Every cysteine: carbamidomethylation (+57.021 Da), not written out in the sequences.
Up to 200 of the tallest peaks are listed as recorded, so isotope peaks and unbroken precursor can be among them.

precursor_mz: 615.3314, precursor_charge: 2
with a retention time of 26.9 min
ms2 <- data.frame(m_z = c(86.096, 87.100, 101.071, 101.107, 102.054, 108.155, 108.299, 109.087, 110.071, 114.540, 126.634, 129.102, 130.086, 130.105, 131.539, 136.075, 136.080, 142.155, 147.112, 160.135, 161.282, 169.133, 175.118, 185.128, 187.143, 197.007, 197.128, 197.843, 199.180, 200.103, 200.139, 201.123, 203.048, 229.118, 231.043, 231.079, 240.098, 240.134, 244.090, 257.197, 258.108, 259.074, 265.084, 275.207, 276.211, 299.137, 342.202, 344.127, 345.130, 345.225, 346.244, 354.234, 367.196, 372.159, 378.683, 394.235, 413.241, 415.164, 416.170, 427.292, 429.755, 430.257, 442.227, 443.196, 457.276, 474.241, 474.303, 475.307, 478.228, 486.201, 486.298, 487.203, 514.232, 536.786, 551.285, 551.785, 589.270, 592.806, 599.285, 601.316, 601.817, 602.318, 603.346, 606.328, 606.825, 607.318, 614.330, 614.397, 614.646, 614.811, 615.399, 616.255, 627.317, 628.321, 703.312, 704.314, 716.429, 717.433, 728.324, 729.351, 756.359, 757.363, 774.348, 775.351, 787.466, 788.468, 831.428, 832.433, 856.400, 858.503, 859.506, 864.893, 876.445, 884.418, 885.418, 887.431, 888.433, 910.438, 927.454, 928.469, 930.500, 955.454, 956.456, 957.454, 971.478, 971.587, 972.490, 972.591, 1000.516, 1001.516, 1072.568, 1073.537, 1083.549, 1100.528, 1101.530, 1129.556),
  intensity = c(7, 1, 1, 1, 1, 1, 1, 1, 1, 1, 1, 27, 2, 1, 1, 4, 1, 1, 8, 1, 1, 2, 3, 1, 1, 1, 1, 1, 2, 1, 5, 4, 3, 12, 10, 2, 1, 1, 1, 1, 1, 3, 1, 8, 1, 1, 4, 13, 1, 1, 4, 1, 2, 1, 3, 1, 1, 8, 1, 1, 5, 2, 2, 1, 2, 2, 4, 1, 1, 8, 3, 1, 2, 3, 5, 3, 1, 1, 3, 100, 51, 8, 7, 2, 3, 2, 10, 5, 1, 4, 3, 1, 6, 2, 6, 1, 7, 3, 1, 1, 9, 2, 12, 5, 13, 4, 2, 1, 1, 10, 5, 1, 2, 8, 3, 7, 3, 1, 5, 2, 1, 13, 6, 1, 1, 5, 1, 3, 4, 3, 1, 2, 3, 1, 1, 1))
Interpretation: M[+15.9949]E[-18.0106]LAALEQAKK
Confidence: 90%
Competing matches: none
Mods: oxidation on M1 and dehydration on E2
Molecular formula: C53H92N14O17S
Theoretical neutral mass: 1228.6486 Da
Backbone bonds with an ion: 9 of 10
Fragment assignments: 86.096 = immonium L/I, 87.100 = immonium L/I+i, 101.071 = immonium Q, 101.107 = immonium K, 102.054 = immonium E, 129.102 = y1-H2O, 130.086 = y1-NH3, 130.105 = y1-H2O+i, 147.112 = y1, 231.079 = a2, 257.197 = y2-H2O, 259.074 = b2, 275.207 = y2, 276.211 = y2+i, 346.244 = y3, 367.196 = E[-18.0106]LAA internal, 372.159 = b3, 394.235 = y7(2+), 429.755 = y8(2+), 430.257 = y8(2+)+i, 442.227 = ALEQ internal, 443.196 = b4, 457.276 = y4-NH3, 474.303 = y4, 475.307 = y4+i, 486.298 = y9(2+), 514.232 = b5, 603.346 = y5, 606.328 = p-H2O(2+), 627.317 = b6, 628.321 = b6+i, 716.429 = y6, 717.433 = y6+i, 756.359 = b7, 757.363 = b7+i, 787.466 = y7, 788.468 = y7+i, 858.503 = y8, 859.506 = y8+i, 884.418 = b8, 885.418 = b8+i, 927.454 = a9, 955.454 = b9, 956.456 = b9+i, 957.454 = b9+2i, 971.587 = y9, 972.591 = y9+i, 1083.549 = b10

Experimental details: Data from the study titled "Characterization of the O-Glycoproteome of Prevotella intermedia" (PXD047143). Sampled organism(s): Prevotella intermedia ATCC 25611 = DSM 20706. Recorded for this sample: strain: ATCC 25611. The digestion used trypsin. Mass spectrometer used: Orbitrap Fusion Lumos.